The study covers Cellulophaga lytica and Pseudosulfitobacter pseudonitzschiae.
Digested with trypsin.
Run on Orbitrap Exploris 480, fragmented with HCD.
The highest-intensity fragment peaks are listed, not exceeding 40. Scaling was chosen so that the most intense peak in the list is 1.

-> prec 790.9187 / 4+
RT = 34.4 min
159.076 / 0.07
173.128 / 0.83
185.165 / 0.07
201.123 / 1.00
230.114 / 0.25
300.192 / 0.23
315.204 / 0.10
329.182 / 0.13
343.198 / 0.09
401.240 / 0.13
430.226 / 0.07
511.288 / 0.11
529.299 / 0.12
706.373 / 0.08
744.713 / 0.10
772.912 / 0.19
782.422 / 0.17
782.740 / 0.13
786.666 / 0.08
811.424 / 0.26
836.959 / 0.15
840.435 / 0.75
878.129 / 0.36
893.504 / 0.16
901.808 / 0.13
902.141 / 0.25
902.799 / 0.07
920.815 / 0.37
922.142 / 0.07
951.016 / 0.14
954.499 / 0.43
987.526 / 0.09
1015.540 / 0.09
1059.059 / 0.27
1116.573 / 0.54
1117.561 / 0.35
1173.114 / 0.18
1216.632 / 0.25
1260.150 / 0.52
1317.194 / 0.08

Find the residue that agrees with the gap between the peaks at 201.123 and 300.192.
The step is 99.069; valine (V) has residue mass 99.068 and matches it.

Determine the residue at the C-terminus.
It is arginine (R).

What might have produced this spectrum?
SLVTGAISSIDSEDIKSTSGQRVEQVLQGR [0.99]

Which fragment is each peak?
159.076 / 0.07 internal-TG
173.128 / 0.83 a2+
185.165 / 0.07 ?
201.123 / 1.00 b2+
230.114 / 0.25 internal-TGA
300.192 / 0.23 b3+
315.204 / 0.10 ?
329.182 / 0.13 internal-VTGA
343.198 / 0.09 internal-TGAI
401.240 / 0.13 b4+
430.226 / 0.07 ?
511.288 / 0.11 b6-H2O+
529.299 / 0.12 b6+
706.373 / 0.08 y19+++
744.713 / 0.10 y20+++
772.912 / 0.19 y14++
782.422 / 0.17 y21+++
782.740 / 0.13 ?
786.666 / 0.08 prec-NH3++++
811.424 / 0.26 y22+++
836.959 / 0.15 y15++
840.435 / 0.75 y23+++
878.129 / 0.36 y24+++
893.504 / 0.16 y16++
901.808 / 0.13 y25+++
902.141 / 0.25 y25+++ M+1
902.799 / 0.07 ?
920.815 / 0.37 y26+++
922.142 / 0.07 ?
951.016 / 0.14 y17++
954.499 / 0.43 y27+++
987.526 / 0.09 y28+++
1015.540 / 0.09 y18++
1059.059 / 0.27 y19++
1116.573 / 0.54 y20++
1117.561 / 0.35 ?
1173.114 / 0.18 y21++
1216.632 / 0.25 y22++
1260.150 / 0.52 y23++
1317.194 / 0.08 ?

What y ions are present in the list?
y14, y15, y16, y17, y18, y19, y20, y21, y22, y23, y24, y25, y26, y27 and y28.

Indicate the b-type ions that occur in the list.
b2, b3, b4 and b6.

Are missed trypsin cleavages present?
2 altogether: after K16 and R22.

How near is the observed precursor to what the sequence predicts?
Calculated m/z 790.9166 implies an error of +2.7 ppm.